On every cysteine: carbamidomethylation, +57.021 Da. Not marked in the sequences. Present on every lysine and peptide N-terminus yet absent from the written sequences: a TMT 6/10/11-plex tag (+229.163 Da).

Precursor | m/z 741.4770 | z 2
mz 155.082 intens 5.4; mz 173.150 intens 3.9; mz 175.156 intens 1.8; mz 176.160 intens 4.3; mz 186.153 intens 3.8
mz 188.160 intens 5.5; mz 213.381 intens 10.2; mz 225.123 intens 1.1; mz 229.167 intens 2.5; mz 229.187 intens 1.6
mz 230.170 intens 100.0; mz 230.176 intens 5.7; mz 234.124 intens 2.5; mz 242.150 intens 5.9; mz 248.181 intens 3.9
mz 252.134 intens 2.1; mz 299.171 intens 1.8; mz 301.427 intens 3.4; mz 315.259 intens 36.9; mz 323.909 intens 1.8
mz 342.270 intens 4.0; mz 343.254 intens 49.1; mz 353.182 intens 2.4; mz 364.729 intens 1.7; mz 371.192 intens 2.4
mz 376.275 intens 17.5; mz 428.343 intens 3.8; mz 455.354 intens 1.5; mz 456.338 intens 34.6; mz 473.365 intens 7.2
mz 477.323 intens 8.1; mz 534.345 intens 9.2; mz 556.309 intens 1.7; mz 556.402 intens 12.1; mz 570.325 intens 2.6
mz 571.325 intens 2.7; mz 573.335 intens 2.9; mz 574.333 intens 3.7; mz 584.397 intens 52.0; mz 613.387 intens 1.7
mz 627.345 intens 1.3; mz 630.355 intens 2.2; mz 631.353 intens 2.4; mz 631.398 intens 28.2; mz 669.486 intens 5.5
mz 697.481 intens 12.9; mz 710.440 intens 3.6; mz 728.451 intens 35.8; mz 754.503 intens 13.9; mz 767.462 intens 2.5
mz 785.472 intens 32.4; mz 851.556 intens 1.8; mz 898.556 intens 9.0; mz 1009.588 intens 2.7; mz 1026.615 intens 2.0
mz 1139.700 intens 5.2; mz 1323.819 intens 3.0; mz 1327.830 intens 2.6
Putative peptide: ILQLGPPGTK 0.99
Intensity explained: 84%
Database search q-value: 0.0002
Observed mass: 1480.939 Da
Interpreted peaks:
mz 155.082 intens 5.4 <int GP>; mz 173.150 intens 3.9 <?>; mz 175.156 intens 1.8 <?>; mz 176.160 intens 4.3 <?>; mz 186.153 intens 3.8 <?>
mz 188.160 intens 5.5 <?>; mz 213.381 intens 10.2 <?>; mz 225.123 intens 1.1 <?>; mz 229.167 intens 2.5 <?>; mz 229.187 intens 1.6 <?>
mz 230.170 intens 100.0 <whole tag>; mz 230.176 intens 5.7 <?>; mz 234.124 intens 2.5 <?>; mz 242.150 intens 5.9 <int LQ>; mz 248.181 intens 3.9 <?>
mz 252.134 intens 2.1 <int GPP>; mz 299.171 intens 1.8 <int QLG>; mz 301.427 intens 3.4 <?>; mz 315.259 intens 36.9 <a1>; mz 323.909 intens 1.8 <?>
mz 342.270 intens 4.0 <?>; mz 343.254 intens 49.1 <b1>; mz 353.182 intens 2.4 <int PPGT>; mz 364.729 intens 1.7 <y5²⁺>; mz 371.192 intens 2.4 <?>
mz 376.275 intens 17.5 <y1>; mz 428.343 intens 3.8 <a2>; mz 455.354 intens 1.5 <?>; mz 456.338 intens 34.6 <b2>; mz 473.365 intens 7.2 <?>
mz 477.323 intens 8.1 <y2>; mz 534.345 intens 9.2 <y3>; mz 556.309 intens 1.7 <?>; mz 556.402 intens 12.1 <a3>; mz 570.325 intens 2.6 <?>
mz 571.325 intens 2.7 <?>; mz 573.335 intens 2.9 <?>; mz 574.333 intens 3.7 <?>; mz 584.397 intens 52.0 <b3>; mz 613.387 intens 1.7 <y4-H2O>
mz 627.345 intens 1.3 <?>; mz 630.355 intens 2.2 <?>; mz 631.353 intens 2.4 <?>; mz 631.398 intens 28.2 <y4>; mz 669.486 intens 5.5 <a4>
mz 697.481 intens 12.9 <b4>; mz 710.440 intens 3.6 <y5-H2O>; mz 728.451 intens 35.8 <y5>; mz 754.503 intens 13.9 <b5>; mz 767.462 intens 2.5 <y6-H2O>
mz 785.472 intens 32.4 <y6>; mz 851.556 intens 1.8 <b6>; mz 898.556 intens 9.0 <y7>; mz 1009.588 intens 2.7 <y8-NH3>; mz 1026.615 intens 2.0 <y8>
mz 1139.700 intens 5.2 <y9>; mz 1323.819 intens 3.0 <?>; mz 1327.830 intens 2.6 <?>

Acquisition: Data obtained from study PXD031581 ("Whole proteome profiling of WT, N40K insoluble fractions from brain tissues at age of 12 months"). Species: Mus musculus. Sample details: run type: fraction series; material: hippocampus; time: 12 months of age; extract: RIPA-insoluble fraction (8 M urea, 2% SDS); tmt mix: wild type and N40K transgenic; fraction: 36. The proteins had been digested by trypsin. These are HCD spectra acquired on Q Exactive HF.